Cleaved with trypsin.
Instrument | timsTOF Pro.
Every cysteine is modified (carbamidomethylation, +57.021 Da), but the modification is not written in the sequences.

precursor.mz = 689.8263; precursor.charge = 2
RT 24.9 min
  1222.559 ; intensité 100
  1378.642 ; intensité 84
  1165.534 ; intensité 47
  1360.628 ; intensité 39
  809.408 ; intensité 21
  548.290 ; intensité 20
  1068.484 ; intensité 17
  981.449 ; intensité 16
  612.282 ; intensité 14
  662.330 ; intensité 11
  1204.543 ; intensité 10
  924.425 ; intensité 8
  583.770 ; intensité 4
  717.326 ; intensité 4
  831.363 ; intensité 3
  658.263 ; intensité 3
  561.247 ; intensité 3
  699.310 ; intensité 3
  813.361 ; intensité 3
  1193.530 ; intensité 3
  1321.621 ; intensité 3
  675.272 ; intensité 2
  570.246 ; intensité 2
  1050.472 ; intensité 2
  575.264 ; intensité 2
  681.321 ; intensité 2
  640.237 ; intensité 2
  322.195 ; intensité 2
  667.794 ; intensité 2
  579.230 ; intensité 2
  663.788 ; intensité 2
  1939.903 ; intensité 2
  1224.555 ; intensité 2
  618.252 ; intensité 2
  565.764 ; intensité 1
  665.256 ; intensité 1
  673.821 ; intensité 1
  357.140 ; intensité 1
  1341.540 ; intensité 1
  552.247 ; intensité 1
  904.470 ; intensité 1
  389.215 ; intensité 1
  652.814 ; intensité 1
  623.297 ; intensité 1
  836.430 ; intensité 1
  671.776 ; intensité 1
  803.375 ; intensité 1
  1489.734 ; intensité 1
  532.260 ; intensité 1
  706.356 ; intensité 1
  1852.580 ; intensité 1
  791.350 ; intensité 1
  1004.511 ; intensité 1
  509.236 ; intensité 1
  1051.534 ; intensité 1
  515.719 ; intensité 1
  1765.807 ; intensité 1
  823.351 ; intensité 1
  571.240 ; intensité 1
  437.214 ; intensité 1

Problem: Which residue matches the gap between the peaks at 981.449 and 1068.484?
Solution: The gap comes to 87.035. The residue that fits is serine (S), residue mass 87.032.

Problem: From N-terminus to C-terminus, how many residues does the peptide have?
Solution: Length: 13 residues.

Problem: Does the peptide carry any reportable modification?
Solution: No, nothing to report.

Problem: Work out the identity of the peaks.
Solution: y(2)+ at 322.195, internal PSGD at 357.140, b(6)-H2O+ at 437.214, y(4)+ at 548.290, b(7)-H2O+ at 552.247, internal PSGDFN at 618.252, y(5)+ at 662.330, parent-NH3++ at 681.321, b(8)-H2O+ at 699.310, b(8)+ at 717.326, a(9)+ at 803.375, y(6)+ at 809.408, b(9)-H2O+ at 813.361, b(9)+ at 831.363, y(7)+ at 924.425, y(8)+ at 981.449, y(9)-H2O+ at 1050.472, y(9)+ at 1068.484, y(10)+ at 1165.534, b(12)+ at 1204.543, y(11)+ at 1222.559, y(12)+ at 1321.621, parent+ at 1378.642

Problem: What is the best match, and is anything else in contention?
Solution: GVGPSGDFNPEFR (99%)

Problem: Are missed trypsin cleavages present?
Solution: The peptide contains none.

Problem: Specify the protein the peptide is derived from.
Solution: 40S ribosomal protein S10 (AM587_10015912, W2J6A8), residues 119 to 131 (not unique: other genes encoding it, 1).